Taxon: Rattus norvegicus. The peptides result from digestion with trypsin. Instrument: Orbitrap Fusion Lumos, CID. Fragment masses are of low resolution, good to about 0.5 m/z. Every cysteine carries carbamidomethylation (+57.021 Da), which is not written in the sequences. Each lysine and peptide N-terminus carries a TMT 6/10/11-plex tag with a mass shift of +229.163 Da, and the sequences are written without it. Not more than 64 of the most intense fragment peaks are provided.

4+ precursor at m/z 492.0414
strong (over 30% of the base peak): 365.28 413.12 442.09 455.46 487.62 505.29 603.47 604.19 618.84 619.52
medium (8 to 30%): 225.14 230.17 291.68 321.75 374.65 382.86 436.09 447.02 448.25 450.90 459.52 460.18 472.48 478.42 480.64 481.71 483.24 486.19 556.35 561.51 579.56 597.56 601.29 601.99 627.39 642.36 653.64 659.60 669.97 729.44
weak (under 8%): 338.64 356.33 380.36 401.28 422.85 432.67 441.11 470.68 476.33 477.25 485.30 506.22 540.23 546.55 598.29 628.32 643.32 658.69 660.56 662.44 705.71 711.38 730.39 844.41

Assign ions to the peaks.
505.29 is y2 | 642.36 is y3 | 321.75 is y3(2+) | 729.44 is y4 | 365.28 is y4(2+) | 844.41 is y5 | 422.85 is y5(2+) | 601.29 is y6(2+) | 669.97 is y7(2+) | 447.02 is y7(3+) | 485.30 is b3 | 556.35 is b4 | 627.39 is b5 | 382.86 is b6(2+) | 561.51 is b7(2+) | 618.84 is b8(2+) | 413.12 is b8(3+) | 662.44 is b9(2+) | 442.09 is b9(3+) | 711.38 is y4-H2O | 506.22 is y2+i | 628.32 is b5+i | 643.32 is y3+i | 730.39 is y4+i

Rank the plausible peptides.
1. VGVAAHKDSHKE (0.99)

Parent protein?
Protein S100-A8 (S100a8, P50115), residues 78 to 89.

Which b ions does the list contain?
b3, b4, b5, b6, b7, b8 and b9.